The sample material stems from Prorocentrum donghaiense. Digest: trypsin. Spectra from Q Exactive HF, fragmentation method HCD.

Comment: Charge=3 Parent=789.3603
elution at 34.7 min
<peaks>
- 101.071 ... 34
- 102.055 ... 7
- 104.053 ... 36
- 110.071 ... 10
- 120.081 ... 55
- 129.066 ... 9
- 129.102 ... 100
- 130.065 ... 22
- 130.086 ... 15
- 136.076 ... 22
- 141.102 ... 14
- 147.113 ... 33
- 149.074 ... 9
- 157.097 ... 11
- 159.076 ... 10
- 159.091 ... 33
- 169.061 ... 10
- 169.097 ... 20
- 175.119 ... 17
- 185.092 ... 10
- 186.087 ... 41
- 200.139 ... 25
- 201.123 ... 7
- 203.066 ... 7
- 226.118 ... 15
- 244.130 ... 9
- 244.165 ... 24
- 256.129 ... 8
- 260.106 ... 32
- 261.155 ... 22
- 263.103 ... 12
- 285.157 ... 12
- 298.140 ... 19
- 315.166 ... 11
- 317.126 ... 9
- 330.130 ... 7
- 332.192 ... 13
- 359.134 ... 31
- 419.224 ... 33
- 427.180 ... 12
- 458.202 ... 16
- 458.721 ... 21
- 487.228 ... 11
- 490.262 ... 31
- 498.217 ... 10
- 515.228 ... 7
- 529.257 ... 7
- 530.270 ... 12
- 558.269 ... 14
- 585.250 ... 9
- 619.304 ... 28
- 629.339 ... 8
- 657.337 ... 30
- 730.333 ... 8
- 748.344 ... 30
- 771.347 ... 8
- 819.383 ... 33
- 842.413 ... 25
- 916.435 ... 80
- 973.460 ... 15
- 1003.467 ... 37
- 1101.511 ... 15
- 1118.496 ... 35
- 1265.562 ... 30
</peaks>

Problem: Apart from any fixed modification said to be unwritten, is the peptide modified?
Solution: Yes, deamidation on N3.

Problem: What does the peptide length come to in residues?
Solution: The peptide has 22 residues.

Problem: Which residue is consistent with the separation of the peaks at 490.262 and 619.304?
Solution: The gap equals 129.042 and corresponds to glutamate (E), which has a residue mass of 129.043.

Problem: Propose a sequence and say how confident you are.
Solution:
* AKN[+0.9840]GWVGQMQFDSPAEEASANK (95%)

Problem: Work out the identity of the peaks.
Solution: y1 at 147.113; y2 at 261.155; y3 at 332.192; y4 at 419.224; y5 at 490.262; y6 at 619.304; y7 at 748.344; y8 at 819.383; y9 at 916.435; y9^2+ at 458.721; y10 at 1003.467; y11 at 1118.496; y12 at 1265.562; b2 at 200.139; b3 at 315.166; b5 at 558.269; b6 at 657.337; b8 at 842.413; b9 at 973.460; b9^2+ at 487.228; b10 at 1101.511; y1-H2O at 129.102; y1-NH3 at 130.086; y2-NH3 at 244.130; y7-H2O at 730.333; b3-NH3 at 298.140; a5 at 530.270; a6 at 629.339; internal-PA-CO at 141.102; internal-VG at 157.097; internal-AS at 159.076; internal-PA at 169.097; internal-SP at 185.092; internal-GQ at 186.087; internal-DS at 203.066; internal-SPA at 256.129; internal-QM at 260.106; internal-FD at 263.103; internal-VGQ at 285.157; internal-GQM at 317.126; internal-AEE at 330.130; internal-N[+0.9840]GW at 359.134; internal-PAEE at 427.180; internal-N[+0.9840]GWV at 458.202; internal-PAEEA at 498.217; internal-PAEEAS at 585.250; imm. Q at 101.071; imm. E at 102.055; imm. M at 104.053; imm. F at 120.081; imm. W at 159.091

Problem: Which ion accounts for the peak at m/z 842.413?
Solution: Peak m/z 842.413 -> b8: the first 8 residues (AKNGWVGQ), charge 1+.

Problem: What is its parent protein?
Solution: PS II complex 12 kDa extrinsic protein (PCOR1329_LOCUS85511, A0ABN9YKF7, Prorocentrum cordatum), residues 122 to 143.